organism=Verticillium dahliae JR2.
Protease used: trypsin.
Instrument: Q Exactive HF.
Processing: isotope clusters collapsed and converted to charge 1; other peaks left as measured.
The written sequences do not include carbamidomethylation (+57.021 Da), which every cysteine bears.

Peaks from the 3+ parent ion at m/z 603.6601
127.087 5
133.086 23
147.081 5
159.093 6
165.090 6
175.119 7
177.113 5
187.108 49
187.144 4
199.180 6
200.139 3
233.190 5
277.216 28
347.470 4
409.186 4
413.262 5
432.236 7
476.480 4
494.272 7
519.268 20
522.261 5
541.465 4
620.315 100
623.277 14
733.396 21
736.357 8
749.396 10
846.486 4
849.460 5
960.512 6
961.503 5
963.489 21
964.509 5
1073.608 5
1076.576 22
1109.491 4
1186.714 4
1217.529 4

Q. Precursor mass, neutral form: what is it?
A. First m/z − 1.00728, then × 3: 1807.958 Da.

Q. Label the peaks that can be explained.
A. 175.119 is y1 +R, 432.236 is y3 +AW, 519.268 is y4 +S, 620.315 is y5 +T, 733.396 is y6 +I, 846.486 is y7 +L, 960.512 is y8 +N, 1073.608 is y9 +I, 1186.714 is y10 +I, 623.277 is b6, 736.357 is b7 +I, 849.460 is b8 +I, 963.489 is b9 +N, 1076.576 is b10 +L, 187.108 is a2, 409.186 is GVDH internal, 159.093 is Imm-W

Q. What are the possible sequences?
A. DVGVDHIINLITSAWR
Certainty: 99%

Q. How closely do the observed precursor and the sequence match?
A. The computed m/z is 603.6600; the error is therefore +0.2 ppm.

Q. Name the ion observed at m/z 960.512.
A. The peak at m/z 960.512 is y8: the last 8 residues (NLITSAWR), charge 1+.